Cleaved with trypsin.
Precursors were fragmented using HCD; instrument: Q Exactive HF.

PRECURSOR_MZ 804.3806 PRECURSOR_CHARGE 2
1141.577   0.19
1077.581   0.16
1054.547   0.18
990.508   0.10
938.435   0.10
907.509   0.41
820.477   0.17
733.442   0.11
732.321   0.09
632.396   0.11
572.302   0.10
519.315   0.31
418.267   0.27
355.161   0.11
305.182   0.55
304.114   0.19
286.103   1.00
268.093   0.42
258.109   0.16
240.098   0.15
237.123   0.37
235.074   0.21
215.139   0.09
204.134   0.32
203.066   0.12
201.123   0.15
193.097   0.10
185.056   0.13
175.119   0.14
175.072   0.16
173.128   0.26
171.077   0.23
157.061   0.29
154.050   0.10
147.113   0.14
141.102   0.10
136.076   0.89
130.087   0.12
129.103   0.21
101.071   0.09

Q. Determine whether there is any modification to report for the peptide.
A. Yes. Modification list: oxidation on M6.

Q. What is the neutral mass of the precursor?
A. Computed: 1606.747 Da. Method: (m/z − 1.00728) × 2.

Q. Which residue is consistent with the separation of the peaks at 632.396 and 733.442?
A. Taking the difference yields 101.046, in agreement with threonine (T), residue mass 101.048.

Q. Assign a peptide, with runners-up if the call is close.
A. DSTYSM[Oxidation]SSTLSLTKA
Match confidence: firm, 99%
Close rivals: none close

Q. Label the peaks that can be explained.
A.
ion	m/z
imm(Y)	136.076
a(2)	175.072
b(2)-18	185.056
y(2)-17	201.123
b(2)	203.066
internal TL	215.139
internal SM[Oxidation]	235.074
b(3)-18	286.103
b(3)	304.114
y(5)	519.315
y(6)	632.396
y(7)	733.442
y(8)	820.477
y(9)	907.509
y(10)	1054.547
y(11)-64	1077.581
y(11)	1141.577

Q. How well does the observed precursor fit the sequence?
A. From the calculated m/z, 804.3771, an error of +4.4 ppm follows.

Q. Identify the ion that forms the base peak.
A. That peak, m/z 286.103, is b(3)-18: the first 3 residues (DST), charge 1+ after loss of water.